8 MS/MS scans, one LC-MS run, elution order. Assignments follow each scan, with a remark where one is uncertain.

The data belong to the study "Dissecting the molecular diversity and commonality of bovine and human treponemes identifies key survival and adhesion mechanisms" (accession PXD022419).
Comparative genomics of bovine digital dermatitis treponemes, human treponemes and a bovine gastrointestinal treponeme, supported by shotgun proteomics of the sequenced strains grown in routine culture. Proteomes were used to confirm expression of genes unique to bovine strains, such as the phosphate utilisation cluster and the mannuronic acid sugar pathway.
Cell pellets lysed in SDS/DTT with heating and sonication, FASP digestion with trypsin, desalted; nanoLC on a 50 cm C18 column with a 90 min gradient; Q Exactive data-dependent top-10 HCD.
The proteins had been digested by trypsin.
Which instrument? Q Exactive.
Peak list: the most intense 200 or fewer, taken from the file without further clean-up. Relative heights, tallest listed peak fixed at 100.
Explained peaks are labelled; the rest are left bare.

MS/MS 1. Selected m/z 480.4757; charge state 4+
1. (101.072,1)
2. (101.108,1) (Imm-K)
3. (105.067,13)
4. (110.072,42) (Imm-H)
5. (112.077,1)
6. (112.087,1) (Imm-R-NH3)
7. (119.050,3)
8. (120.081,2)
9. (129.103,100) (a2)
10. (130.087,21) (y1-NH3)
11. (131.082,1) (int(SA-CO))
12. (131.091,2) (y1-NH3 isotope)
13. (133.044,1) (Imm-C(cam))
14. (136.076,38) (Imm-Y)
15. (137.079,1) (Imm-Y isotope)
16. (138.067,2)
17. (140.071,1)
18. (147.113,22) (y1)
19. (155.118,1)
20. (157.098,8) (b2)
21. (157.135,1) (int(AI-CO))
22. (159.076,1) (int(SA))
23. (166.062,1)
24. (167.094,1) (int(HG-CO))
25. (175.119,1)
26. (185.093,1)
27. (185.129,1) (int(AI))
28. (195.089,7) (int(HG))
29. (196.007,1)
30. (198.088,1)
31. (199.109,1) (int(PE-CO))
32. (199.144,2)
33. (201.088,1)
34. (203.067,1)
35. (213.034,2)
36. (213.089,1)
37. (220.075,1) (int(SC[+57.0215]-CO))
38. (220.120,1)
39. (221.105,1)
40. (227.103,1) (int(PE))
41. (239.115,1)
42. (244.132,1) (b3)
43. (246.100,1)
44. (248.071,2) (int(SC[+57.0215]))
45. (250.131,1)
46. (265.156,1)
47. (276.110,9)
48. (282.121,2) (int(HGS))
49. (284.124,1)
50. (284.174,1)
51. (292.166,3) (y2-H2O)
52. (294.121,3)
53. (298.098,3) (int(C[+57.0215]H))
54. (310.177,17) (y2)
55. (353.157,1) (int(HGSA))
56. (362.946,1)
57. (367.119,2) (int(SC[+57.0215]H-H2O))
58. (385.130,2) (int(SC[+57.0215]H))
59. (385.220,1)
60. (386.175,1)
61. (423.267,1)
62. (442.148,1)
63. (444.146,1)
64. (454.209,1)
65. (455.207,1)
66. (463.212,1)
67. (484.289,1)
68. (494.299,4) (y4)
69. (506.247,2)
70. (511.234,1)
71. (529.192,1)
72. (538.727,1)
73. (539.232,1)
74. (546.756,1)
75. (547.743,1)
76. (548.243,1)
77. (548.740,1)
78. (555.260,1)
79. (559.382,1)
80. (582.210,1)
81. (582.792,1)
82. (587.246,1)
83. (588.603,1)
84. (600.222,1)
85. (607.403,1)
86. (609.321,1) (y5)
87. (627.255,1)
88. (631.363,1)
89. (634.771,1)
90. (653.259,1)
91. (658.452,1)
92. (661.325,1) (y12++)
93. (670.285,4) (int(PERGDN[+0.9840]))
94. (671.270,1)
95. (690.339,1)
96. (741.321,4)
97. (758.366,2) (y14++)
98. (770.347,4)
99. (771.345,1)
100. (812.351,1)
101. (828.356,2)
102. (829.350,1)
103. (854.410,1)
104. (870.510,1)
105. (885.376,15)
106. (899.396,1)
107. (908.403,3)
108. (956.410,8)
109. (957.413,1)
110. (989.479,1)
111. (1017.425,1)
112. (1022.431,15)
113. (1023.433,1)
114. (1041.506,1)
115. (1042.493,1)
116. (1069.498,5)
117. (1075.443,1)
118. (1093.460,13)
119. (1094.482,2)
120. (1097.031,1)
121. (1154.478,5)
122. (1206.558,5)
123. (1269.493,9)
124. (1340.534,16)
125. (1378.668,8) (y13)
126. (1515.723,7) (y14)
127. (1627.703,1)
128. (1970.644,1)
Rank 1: GVSC[+57.0215]HGSAPERGDN[+0.9840]AIYK, favoured, 80%

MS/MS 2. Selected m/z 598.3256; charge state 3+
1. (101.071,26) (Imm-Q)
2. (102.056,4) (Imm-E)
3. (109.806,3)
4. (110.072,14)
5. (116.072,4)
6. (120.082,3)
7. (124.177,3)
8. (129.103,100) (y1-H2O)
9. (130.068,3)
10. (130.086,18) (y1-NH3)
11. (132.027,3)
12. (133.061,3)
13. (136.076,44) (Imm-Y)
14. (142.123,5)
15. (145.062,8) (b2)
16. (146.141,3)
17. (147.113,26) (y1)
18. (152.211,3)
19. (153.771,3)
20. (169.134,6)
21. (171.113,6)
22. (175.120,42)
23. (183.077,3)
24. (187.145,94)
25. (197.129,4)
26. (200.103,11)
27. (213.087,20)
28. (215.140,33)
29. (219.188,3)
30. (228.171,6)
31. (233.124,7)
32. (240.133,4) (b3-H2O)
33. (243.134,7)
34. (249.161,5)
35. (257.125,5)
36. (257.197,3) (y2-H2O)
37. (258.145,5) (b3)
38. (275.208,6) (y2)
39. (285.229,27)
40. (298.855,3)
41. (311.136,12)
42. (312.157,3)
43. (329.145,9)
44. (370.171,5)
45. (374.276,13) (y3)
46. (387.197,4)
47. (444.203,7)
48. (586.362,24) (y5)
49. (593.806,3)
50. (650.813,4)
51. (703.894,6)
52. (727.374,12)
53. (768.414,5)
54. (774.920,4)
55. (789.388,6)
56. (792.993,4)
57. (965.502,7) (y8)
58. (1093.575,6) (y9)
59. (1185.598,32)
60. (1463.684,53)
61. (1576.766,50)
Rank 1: SGIEAQLKESYPDVKK with an M+1 precursor, secure, 98%
Formula: C79H130N20O27
Residues the ladder does not order: S1-G2, E4-L7, E9-Y11, P12-D13

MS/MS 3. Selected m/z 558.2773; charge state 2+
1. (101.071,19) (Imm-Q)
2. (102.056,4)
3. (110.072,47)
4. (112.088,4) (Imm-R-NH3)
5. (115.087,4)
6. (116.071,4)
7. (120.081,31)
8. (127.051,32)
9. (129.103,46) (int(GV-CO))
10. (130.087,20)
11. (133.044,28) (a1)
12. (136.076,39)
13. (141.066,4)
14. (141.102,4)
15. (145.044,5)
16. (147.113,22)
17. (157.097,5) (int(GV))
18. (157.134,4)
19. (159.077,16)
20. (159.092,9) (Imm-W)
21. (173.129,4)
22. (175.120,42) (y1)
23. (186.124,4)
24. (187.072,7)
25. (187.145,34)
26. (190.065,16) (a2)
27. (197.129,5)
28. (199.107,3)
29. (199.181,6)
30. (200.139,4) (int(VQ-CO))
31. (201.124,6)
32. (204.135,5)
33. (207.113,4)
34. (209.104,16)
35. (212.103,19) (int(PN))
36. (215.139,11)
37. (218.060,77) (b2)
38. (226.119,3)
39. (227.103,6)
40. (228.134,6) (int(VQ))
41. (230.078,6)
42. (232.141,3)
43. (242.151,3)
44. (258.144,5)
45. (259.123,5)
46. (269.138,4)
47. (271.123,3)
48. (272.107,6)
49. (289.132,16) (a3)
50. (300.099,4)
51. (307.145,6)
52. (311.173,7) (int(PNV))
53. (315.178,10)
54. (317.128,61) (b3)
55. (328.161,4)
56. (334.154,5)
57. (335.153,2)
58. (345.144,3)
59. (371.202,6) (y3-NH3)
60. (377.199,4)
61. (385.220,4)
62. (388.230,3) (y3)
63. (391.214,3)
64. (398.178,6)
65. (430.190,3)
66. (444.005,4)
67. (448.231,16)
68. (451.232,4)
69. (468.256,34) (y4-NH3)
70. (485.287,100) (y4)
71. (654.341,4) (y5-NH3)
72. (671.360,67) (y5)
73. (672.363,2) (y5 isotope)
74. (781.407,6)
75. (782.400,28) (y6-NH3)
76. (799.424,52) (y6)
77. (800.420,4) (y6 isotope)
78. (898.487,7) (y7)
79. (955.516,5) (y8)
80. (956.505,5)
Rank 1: C[+57.0215]GVQWPNVR, secure, 99%
Formula: C48H74N16O13S
Residues the ladder does not order: N7-V8

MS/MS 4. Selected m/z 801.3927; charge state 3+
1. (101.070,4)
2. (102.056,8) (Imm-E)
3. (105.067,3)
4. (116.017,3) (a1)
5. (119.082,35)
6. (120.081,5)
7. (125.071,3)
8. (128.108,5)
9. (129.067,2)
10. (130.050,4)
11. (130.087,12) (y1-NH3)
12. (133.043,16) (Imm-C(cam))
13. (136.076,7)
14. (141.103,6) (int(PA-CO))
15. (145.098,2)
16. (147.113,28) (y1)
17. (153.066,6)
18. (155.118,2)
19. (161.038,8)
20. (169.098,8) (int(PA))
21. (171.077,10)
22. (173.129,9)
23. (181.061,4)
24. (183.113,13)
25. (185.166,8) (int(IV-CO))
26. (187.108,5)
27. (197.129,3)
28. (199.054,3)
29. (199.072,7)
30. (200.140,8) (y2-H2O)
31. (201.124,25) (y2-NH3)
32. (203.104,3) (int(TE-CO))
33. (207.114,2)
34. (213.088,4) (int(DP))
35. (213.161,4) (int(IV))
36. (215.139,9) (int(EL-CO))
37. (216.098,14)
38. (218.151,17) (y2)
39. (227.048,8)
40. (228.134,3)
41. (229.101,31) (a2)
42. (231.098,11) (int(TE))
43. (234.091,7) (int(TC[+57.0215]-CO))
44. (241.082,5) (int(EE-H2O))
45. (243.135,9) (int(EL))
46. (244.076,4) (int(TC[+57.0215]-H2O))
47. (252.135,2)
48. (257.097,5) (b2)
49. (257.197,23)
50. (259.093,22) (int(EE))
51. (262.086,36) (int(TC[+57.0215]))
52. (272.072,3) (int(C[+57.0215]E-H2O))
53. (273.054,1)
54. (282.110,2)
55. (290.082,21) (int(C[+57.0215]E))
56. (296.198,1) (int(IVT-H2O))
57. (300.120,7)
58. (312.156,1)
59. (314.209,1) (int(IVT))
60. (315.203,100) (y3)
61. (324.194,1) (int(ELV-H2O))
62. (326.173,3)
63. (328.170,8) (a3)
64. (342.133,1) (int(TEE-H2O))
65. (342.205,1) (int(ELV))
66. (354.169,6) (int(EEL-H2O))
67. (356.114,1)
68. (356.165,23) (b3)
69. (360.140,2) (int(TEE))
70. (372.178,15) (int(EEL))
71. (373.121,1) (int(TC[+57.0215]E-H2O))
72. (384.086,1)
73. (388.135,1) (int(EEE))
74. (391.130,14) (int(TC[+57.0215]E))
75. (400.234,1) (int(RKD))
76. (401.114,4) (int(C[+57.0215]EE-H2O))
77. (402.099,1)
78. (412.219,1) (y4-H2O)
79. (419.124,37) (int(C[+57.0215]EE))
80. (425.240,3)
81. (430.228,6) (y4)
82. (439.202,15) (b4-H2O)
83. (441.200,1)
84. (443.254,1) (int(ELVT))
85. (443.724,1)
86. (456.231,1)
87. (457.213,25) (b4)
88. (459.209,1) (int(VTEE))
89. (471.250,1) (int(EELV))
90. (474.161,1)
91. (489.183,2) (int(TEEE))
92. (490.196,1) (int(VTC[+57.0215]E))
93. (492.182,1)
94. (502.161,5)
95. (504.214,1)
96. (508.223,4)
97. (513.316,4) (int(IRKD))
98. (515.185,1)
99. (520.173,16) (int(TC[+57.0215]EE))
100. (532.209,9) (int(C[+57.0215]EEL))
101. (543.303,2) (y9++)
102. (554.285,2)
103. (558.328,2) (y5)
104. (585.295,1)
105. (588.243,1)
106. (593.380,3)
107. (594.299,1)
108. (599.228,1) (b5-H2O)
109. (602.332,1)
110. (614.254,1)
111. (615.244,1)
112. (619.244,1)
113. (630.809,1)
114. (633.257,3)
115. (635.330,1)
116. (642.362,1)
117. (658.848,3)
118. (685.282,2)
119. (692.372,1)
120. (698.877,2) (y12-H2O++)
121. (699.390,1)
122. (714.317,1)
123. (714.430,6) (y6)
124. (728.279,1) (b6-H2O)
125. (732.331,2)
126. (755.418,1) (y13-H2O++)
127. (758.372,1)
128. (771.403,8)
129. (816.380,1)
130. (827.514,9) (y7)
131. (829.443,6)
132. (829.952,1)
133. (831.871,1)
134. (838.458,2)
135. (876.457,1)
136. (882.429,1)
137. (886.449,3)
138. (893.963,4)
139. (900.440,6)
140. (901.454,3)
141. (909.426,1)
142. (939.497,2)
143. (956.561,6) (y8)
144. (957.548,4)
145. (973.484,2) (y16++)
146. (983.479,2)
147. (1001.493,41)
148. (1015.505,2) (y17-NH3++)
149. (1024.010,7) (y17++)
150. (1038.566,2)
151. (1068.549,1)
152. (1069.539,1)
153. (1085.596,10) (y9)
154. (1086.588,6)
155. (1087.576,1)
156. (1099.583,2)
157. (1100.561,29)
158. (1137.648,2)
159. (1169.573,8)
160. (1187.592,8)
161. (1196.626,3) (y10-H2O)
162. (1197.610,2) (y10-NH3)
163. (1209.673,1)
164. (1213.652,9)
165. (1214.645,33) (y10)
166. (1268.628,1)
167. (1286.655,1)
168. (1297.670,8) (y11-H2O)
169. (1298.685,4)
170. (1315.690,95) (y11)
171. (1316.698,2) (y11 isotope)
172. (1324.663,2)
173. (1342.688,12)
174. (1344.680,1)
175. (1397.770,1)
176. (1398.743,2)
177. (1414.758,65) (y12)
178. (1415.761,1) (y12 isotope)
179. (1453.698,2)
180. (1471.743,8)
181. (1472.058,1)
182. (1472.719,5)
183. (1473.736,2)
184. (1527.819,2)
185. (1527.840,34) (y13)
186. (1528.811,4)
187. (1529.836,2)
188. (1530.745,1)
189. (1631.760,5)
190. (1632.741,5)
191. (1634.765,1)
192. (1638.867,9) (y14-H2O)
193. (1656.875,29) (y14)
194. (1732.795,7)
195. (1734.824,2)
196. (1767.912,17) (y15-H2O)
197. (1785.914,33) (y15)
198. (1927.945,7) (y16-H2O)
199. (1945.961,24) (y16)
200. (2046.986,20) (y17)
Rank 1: C[+39.9949]IVTC[+57.0215]EELVTEEEIRKDPAK, favoured, 75%

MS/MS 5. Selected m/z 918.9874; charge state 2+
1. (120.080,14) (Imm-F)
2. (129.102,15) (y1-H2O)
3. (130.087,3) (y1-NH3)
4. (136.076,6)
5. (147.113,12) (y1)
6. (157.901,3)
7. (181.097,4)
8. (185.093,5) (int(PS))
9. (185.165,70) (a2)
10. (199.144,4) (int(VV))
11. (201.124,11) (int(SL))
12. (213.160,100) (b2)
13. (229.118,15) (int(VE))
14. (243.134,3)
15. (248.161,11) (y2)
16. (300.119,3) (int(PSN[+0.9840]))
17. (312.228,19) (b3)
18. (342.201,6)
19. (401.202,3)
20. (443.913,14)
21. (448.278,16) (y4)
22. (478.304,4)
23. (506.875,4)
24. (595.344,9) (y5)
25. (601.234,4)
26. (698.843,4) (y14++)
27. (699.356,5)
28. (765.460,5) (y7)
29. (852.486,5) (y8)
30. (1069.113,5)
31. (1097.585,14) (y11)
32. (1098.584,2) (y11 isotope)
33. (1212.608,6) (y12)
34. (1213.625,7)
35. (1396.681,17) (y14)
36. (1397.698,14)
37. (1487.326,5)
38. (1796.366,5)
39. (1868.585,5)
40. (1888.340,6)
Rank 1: LVVEPSN[+0.9840]GSTSGLFSLTK, probable, 90%
Formula: C81H133N19O29
Residues the ladder does not order: L1-V2, P5-S6, G8-T10, G12-L13, S15-L16

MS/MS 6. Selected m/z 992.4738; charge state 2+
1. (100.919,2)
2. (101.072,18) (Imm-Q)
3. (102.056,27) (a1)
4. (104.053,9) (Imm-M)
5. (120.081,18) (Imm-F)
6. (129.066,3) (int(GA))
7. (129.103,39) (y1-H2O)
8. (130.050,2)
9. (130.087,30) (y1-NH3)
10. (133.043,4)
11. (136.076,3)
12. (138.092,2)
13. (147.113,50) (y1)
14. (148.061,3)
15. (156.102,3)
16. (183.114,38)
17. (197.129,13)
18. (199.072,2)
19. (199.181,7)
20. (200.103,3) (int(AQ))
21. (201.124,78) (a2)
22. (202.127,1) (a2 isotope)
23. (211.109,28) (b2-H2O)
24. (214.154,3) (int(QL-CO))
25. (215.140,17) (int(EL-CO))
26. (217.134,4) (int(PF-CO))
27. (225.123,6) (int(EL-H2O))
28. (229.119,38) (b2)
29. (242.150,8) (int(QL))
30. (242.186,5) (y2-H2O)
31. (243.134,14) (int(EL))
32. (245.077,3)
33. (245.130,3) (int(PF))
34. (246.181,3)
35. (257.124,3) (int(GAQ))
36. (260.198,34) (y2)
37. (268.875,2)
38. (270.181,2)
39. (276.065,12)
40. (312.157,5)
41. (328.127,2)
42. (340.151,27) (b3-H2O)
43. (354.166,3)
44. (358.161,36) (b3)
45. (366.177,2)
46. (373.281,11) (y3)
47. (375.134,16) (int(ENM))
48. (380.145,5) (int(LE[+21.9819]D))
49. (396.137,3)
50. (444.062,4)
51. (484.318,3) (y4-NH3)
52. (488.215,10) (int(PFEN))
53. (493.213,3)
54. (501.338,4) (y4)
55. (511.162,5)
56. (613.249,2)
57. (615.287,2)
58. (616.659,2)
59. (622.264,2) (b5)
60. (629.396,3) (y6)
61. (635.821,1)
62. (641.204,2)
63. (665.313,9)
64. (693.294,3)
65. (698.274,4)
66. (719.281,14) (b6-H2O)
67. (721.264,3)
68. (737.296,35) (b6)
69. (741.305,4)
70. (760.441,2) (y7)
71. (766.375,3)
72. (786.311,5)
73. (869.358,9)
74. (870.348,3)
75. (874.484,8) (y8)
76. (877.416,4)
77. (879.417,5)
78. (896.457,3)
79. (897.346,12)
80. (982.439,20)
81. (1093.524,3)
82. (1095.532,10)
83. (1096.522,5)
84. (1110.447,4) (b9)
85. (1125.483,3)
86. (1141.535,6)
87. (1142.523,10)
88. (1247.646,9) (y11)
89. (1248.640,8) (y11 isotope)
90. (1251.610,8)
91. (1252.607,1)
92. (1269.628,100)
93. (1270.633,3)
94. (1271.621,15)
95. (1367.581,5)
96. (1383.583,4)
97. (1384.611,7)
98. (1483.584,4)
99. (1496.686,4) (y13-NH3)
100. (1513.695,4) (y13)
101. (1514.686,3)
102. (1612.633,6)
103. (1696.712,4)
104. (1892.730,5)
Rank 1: EVELEDPFENMGAQLLK plus a sodium ion in place of a proton (+21.982 Da), site not determined, probable, 90%

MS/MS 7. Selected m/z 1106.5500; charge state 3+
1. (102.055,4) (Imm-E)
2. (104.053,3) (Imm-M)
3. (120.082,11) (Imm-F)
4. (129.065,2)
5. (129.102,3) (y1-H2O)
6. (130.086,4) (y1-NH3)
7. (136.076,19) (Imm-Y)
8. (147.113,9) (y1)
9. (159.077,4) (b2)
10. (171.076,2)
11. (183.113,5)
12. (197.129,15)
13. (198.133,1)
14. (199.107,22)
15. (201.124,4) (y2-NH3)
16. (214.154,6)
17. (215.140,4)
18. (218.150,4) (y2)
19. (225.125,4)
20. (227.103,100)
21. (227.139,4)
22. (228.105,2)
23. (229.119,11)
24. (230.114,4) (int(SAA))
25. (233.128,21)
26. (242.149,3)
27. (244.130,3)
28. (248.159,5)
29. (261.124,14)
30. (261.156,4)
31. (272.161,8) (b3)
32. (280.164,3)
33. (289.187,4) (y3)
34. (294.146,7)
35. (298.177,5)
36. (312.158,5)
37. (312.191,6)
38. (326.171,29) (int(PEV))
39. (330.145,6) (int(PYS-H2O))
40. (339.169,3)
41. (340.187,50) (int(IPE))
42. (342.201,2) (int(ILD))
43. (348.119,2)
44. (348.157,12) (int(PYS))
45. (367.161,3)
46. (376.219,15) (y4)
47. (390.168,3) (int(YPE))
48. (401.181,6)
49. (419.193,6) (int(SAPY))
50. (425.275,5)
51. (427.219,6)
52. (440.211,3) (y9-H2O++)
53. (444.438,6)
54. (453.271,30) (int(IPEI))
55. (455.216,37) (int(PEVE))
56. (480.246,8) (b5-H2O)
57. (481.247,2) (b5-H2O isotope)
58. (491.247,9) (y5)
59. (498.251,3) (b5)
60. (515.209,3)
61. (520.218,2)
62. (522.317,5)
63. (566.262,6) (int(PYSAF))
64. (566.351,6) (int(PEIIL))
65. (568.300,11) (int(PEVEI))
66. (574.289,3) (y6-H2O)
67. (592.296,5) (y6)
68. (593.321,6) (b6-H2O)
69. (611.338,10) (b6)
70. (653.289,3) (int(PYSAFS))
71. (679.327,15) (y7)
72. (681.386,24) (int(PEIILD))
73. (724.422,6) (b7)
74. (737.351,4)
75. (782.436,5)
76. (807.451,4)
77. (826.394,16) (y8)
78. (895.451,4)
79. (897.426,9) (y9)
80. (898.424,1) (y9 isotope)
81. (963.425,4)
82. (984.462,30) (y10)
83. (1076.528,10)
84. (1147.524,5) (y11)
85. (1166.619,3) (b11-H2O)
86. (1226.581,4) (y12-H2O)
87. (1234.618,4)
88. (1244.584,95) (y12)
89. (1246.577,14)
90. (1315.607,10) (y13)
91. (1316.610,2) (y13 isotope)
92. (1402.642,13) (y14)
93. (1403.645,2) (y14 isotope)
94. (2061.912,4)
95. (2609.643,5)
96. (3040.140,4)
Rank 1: SAIPEIILDTMYPEVEISAPYSAFSTDSAAK with an M+1 precursor, secure, 99%
Formula: C149H230N32O51S
Residues the ladder does not order: S1-A2, P4-E5, L8-I17

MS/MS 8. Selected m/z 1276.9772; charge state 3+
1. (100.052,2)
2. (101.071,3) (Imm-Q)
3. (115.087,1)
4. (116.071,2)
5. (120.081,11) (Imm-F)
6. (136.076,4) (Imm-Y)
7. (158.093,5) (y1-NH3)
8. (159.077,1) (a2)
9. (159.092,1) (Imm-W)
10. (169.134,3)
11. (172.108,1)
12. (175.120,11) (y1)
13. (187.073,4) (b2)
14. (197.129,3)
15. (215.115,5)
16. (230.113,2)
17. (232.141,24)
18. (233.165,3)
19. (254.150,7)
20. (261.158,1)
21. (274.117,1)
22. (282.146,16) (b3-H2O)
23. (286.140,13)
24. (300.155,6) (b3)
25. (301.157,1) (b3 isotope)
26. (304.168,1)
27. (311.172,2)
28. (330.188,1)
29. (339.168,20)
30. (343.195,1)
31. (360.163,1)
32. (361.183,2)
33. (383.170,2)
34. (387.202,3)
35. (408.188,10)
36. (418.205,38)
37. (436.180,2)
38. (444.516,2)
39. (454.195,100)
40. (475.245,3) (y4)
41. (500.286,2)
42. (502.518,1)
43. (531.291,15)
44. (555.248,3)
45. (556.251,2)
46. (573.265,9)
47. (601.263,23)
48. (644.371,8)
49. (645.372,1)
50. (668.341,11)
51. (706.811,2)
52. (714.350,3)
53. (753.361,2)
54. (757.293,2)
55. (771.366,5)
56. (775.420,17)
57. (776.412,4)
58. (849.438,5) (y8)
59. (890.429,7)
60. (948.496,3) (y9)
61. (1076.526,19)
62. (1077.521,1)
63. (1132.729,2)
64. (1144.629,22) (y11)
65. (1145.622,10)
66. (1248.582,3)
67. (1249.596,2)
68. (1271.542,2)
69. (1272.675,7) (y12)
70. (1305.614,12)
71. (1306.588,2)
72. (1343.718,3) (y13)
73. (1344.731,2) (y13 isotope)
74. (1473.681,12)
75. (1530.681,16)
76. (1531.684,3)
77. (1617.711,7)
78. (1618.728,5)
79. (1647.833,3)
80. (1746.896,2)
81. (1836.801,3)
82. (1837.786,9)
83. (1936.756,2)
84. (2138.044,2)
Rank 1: EGLIYNGSFTQDSSQLTQLVESSAQPVVGFVAGGWR with an M+1 precursor, favoured, 80%; else EGLIYN[+0.9840]GSFTQDSSQLTQLVESSAQPVVGFVAGGWR, outside chance, 5%
The extra dalton could be deamidation or an isotope peak.